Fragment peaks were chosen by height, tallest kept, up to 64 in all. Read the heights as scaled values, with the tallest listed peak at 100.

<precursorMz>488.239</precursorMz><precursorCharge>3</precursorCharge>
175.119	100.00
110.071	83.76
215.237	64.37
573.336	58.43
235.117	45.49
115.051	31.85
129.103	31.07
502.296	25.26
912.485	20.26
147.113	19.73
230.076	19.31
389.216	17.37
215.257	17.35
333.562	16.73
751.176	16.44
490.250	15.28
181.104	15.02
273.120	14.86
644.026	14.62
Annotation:
110.071 immonium H
115.051 b2
175.119 y1
230.076 b3
235.117 PH internal
273.120 y2-NH3
389.216 y3
502.296 y4
573.336 y5
912.485 y8
Peptide call: GGDSPHTTHALVDR, very strong, 99%
Modifications: none; Theoretical neutral mass: 1461.6961 Da; Backbone bonds with an ion: 7 of 13; Observed mass: 1461.695 Da; Order taken from the database: S4-H6, T7-H9, V12-D13

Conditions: The sample originates from Mycobacterium tuberculosis. Experimental condition: material: cells; medium: Middlebrook 7H9 with OADC; extract: whole-cell lysate, in-gel trypsin digest. The digestion used trypsin. The instrument in this experiment was Q Exactive.